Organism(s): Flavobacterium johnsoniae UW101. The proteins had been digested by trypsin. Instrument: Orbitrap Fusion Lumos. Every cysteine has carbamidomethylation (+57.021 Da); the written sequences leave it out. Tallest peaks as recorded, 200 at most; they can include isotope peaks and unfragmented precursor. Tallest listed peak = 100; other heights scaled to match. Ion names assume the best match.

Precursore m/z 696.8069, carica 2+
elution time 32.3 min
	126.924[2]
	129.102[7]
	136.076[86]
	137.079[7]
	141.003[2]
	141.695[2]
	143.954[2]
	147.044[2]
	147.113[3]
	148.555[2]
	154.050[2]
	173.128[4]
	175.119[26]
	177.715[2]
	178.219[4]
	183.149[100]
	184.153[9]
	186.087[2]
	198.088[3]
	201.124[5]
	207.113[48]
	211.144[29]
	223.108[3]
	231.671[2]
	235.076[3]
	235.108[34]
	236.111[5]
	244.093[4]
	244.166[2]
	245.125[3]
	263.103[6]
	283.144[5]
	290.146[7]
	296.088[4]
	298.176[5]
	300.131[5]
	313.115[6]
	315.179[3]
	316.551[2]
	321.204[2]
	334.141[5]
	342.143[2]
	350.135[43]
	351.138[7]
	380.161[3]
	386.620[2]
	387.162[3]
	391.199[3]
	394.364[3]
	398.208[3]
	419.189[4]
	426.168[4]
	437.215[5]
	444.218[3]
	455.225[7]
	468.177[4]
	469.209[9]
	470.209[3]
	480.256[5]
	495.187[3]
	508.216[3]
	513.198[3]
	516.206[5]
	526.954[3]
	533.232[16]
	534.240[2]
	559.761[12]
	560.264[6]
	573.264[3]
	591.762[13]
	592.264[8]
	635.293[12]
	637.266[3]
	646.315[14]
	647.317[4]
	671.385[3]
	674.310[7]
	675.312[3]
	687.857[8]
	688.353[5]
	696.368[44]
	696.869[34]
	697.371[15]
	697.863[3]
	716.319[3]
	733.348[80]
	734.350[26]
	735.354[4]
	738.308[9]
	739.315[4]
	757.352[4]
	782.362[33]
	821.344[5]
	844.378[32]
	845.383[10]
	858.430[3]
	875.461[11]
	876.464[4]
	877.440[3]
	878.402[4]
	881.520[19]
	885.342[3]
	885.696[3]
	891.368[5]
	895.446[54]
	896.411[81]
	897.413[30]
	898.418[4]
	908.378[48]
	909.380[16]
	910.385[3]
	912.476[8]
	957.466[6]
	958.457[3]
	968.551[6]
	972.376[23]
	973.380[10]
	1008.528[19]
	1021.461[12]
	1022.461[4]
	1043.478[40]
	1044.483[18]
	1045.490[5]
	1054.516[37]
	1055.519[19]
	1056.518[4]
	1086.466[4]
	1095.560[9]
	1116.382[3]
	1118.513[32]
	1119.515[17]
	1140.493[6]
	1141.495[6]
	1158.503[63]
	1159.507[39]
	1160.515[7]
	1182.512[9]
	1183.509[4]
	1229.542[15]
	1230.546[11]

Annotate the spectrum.
immonium Y at 136.076, immonium Y isotope at 137.079, int. SI-CO at 173.128, y1 at 175.119, int. SI at 201.124, a2 at 207.113, b2 at 235.108, b2 isotope at 236.111, int. NE at 244.093, int. DF at 263.103, y2 at 290.146, int. ADF at 334.141, b3 at 350.135, b3 isotope at 351.138, y3 at 419.189, int. DFY at 426.168, int. DFYS at 513.198, y4-NH3 at 516.206, y4 at 533.232, y4 isotope at 534.240, y5 at 646.315, y5 isotope at 647.317, y6-NH3 at 716.319, y6 at 733.348, y6 isotope at 734.350, y6 2nd isotope at 735.354, y7-H2O at 878.402, y7 at 896.411, y7 isotope at 897.413, y7 2nd isotope at 898.418, y8 at 1043.478, y8 isotope at 1044.483, y8 2nd isotope at 1045.490, y9-H2O at 1140.493, y9-H2O isotope at 1141.495, y9 at 1158.503, y9 isotope at 1159.507, y9 2nd isotope at 1160.515, y10 at 1229.542, y10 isotope at 1230.546

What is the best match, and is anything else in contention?
YADFYSINEDR
Certainty: secure
Not ruled out: nothing close

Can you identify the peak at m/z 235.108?
The ion b2 gives the peak at m/z 235.108; it corresponds to the first 2 residues (YA), charge 1+.

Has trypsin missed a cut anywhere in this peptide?
None were missed.

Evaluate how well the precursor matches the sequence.
Calculated m/z: 696.8070; error: -0.1 ppm.

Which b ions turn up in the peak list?
b2 and b3.